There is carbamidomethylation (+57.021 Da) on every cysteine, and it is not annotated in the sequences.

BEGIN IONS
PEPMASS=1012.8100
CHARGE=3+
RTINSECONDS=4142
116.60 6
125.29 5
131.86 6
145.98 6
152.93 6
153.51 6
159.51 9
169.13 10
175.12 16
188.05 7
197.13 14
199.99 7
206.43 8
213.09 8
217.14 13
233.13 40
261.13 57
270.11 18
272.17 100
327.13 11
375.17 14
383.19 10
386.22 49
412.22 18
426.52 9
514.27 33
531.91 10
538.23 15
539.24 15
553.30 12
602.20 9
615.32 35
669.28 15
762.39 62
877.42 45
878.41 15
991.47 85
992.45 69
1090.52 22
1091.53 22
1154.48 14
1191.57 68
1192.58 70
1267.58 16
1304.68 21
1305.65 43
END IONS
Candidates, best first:
1. (+42.01)-MLNYMEQEVIGPDGIITVNDFTQNPR	90%
Modifications: acetylation on the N-terminus
Chemical formula: C132H206N34O44S2
Precursor mass error: -9.4 ppm
Share of listed intensity explained: 59%
Bonds covered: 11 of 25
Protein match: Ropporin-1A (ROPN1, Q9HAT0)
Residues: 183-208
Organism: Homo sapiens
Precursor neutral mass: 3035.408 Da
Order not shown by the fragments: M1-I15
Ion assignments:
* 272.17 = y2
* 991.47 = y8
* 1192.58 = y10 13C
* 1191.57 = y10
* 762.39 = y6
* 386.22 = y3
* 877.42 = y7
* 615.32 = y5
* 514.27 = y4
* 1091.53 = y9 13C
* 1090.52 = y9
* 1304.68 = y11
* 270.11 = internal GPD
* 175.12 = y1
* 327.13 = internal GPDG
* 383.19 = internal IGPD
* 213.09 = internal PD

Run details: The sample under study is from Homo sapiens. Enzyme: trypsin. Precursors were fragmented using HCD.